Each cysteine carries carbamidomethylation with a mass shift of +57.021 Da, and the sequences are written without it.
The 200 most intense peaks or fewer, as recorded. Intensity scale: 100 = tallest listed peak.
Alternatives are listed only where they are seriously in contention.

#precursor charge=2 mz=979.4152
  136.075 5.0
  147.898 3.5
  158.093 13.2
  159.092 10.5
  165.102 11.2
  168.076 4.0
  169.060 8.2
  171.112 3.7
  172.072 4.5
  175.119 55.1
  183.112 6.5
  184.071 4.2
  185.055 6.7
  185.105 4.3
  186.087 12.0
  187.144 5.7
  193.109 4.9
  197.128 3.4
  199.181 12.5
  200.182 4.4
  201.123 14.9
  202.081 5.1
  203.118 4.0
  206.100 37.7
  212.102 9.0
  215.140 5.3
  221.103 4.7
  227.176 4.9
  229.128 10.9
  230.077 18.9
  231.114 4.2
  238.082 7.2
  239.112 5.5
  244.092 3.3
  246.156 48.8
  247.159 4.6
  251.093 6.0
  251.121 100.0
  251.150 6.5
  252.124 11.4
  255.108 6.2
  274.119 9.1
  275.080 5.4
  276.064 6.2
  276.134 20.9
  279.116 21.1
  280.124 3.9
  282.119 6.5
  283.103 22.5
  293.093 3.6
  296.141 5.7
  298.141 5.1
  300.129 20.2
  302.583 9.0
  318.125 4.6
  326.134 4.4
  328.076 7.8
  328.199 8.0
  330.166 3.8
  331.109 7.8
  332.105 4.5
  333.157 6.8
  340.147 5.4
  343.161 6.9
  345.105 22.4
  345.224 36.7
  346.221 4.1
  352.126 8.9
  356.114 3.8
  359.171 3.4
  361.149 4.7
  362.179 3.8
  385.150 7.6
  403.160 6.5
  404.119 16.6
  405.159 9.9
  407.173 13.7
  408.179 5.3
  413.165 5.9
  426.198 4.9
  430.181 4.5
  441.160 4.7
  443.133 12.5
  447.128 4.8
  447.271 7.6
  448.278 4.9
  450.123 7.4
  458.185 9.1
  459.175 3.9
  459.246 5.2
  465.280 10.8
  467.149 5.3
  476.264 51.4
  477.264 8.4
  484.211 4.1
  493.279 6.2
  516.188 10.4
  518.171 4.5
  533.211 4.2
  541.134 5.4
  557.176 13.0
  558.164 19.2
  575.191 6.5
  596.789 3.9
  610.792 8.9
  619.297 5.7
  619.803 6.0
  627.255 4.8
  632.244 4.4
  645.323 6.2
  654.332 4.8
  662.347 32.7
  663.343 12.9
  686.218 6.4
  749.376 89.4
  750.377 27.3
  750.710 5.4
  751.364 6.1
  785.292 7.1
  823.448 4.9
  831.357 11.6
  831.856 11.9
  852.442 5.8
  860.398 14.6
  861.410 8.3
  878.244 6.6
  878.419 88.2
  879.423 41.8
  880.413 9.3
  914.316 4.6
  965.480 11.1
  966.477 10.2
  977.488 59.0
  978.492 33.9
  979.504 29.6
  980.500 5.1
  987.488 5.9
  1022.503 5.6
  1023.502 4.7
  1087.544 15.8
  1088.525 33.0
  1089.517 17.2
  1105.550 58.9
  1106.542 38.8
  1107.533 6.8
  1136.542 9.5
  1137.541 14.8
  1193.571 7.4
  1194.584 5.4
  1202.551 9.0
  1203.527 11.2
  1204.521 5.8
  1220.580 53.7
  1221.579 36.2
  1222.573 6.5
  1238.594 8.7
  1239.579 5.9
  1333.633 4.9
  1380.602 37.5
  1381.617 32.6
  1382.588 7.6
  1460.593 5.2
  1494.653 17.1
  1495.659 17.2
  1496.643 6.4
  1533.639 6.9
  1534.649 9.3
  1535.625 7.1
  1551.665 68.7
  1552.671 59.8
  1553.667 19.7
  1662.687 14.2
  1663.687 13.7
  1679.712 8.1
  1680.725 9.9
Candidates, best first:
1) MFQGNCDQVESWMVAR 0.90
Chemical formula: C82H124N24O26S3
Monoisotopic mass: 1956.8281 Da
Precursor error: -6.2 ppm
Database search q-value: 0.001
Observed mass: 1956.816 Da
Peaks accounted for:
175.119: y1
246.156: y2
345.224: y3
476.264: y4
662.347: y5
749.376: y6
878.419: y7
977.488: y8
1105.550: y9
1220.580: y10
610.792: y10 2+
1380.602: y11
1494.653: y12
1551.665: y13
1679.712: y14
279.116: b2
407.173: b3
158.093: y1-NH3
229.128: y2-NH3
328.199: y3-NH3
645.323: y5-NH3
860.398: y7-H2O
1087.544: y9-H2O
1088.525: y9-NH3
1202.551: y10-H2O
1534.649: y13-NH3
1662.687: y14-NH3
831.357: y14-H2O 2+
251.121: a2
171.112: internal VA
172.072: internal GN
186.087: internal QG
231.114: internal MV
244.092: internal DQ
274.119: internal SW
275.080: internal NC
276.064: internal CD
276.134: internal FQ
300.129: internal QGN
318.125: internal WM
333.157: internal FQG
343.161: internal DQV
385.150: internal ESW-H2O
403.160: internal ESW
405.159: internal SWM
447.128: internal GNCD
159.092: Imm-W
247.159: y2 13C
252.124: a2 13C
408.179: b3 13C
477.264: y4 13C
750.377: y6 13C
831.856: y14-H2O 2+ 13C
879.423: y7 13C
978.492: y8 13C
979.504: y8 13C2
980.500: y8 13C3
1221.579: y10 13C
1222.573: y10 13C2
1381.617: y11 13C
1495.659: y12 13C
1552.671: y13 13C
1553.667: y13 13C2
1663.687: y14-NH3 13C
1680.725: y14 13C

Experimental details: The proteins underwent trypsin digestion. The measurements used Q Exactive HF as the mass spectrometer and HCD for fragmentation.